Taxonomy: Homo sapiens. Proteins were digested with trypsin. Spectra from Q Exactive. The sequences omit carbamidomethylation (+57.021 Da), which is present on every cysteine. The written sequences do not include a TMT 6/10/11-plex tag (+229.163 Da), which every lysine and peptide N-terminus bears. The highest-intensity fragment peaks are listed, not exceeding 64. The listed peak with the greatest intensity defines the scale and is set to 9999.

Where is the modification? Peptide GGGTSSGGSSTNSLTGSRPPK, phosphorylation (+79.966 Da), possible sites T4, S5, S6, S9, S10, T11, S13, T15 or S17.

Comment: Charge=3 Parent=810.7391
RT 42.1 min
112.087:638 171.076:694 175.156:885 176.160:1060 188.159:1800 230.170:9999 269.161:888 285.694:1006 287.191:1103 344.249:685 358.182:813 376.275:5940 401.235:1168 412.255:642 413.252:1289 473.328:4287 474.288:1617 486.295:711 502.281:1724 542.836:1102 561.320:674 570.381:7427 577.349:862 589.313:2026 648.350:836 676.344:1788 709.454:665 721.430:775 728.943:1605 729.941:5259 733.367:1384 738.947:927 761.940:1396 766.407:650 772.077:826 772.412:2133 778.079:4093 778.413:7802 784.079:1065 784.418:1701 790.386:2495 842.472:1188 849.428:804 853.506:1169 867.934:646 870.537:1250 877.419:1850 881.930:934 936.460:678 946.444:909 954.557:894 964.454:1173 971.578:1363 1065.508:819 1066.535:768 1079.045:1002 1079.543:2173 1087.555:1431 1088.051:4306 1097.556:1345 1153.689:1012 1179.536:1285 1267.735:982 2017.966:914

The modification is placed on S13, which gives GGGTSSGGSSTNS[Phospho]LTGSRPPK. The modification must be on S13, not on T11, to fit b11 at 1065.508 and b12 at 1179.536. S13 accounts for y7²⁺ at 486.295, y8²⁺ at 542.836 and y7 at 971.578, which T15 cannot do. The signal assigned to b10 at 964.454, b11 at 1065.508 and b12 at 1179.536 is compatible with S13 and not with S10.

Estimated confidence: very strong
Fragment ions: 112.087 R-NH3 immonium; 230.170 tag ion; 285.694 y3²⁺; 287.191 b1; 376.275 y1; 401.235 b3; 473.328 y2; 474.288 a4; 486.295 y7²⁺; 502.281 b4; 542.836 y8²⁺; 561.320 a5; 570.381 y3; 577.349 y9-H3PO4²⁺; 589.313 b5; 648.350 a6; 676.344 b6; 709.454 y4-NH3; 733.367 b7; 778.079 prec-H3PO4³⁺; 778.413 prec-H3PO4³⁺ 13C; 790.386 b8; 849.428 y14²⁺; 853.506 y6-NH3; 870.537 y6; 877.419 b9; 881.930 b18-H3PO4²⁺; 936.460 a10; 946.444 b10-H2O; 954.557 y7-NH3; 964.454 b10; 971.578 y7; 1065.508 b11; 1153.689 y9-H3PO4; 1179.536 b12; 1267.735 y10-H3PO4